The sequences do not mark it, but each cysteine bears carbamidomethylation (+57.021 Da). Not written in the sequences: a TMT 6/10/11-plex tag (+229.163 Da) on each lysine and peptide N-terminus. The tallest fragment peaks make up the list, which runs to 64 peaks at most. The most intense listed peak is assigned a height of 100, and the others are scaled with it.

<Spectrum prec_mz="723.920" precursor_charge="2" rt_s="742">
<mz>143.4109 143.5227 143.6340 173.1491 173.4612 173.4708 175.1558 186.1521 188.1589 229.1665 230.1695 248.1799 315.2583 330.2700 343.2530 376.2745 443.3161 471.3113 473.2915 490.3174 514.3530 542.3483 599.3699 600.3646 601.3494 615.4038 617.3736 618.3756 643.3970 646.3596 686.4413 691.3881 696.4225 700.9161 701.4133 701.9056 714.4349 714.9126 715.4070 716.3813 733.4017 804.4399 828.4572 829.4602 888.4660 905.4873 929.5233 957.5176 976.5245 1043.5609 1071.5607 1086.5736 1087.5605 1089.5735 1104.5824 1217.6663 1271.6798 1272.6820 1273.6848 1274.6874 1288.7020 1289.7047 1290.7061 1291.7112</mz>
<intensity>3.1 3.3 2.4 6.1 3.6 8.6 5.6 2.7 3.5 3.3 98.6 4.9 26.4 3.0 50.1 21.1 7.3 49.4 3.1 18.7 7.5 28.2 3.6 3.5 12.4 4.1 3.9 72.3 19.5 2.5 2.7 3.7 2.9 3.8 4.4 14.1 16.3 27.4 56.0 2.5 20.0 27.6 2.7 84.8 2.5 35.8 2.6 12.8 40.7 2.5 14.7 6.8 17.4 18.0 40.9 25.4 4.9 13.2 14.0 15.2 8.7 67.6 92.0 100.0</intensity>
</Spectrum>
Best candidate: LQATADQNK (99%)
Theoretical neutral mass: 1445.8244 Da
Organism: Chaetomium thermophilum
Annotated peaks: 230.1695 -> tag ion, 315.2583 -> a1, 343.2530 -> b1, 376.2745 -> y1, 443.3161 -> a2, 471.3113 -> b2, 473.2915 -> y2-NH3, 490.3174 -> y2, 514.3530 -> a3, 542.3483 -> b3, 600.3646 -> y3-H2O, 601.3494 -> y3-NH3, 615.4038 -> a4, 618.3756 -> y3, 643.3970 -> b4, 686.4413 -> a5, 696.4225 -> b5-H2O, 714.4349 -> b5, 714.9126 -> prec-H2O^2+, 715.4070 -> prec-NH3^2+, 716.3813 -> y4-NH3, 733.4017 -> y4, 804.4399 -> y5, 829.4602 -> b6, 888.4660 -> y6-NH3, 905.4873 -> y6, 929.5233 -> a7, 957.5176 -> b7, 976.5245 -> y7, 1043.5609 -> a8, 1071.5607 -> b8, 1086.5736 -> y8-H2O, 1087.5605 -> y8-NH3, 1104.5824 -> y8

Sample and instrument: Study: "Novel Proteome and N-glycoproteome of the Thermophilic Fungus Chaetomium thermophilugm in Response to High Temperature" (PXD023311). Sample source (organism): Thermochaetoides thermophila. Sample conditions: strain: CGMCC 3.17990; material: mycelium; medium: CCM medium; time: 3 days growth; temperature: 30, 50 and 55 °C mixed in one TMT set; fraction: 2. Proteins were proteolysed with trypsin. Spectra were acquired by HCD fragmentation; the instrument was Q Exactive Plus.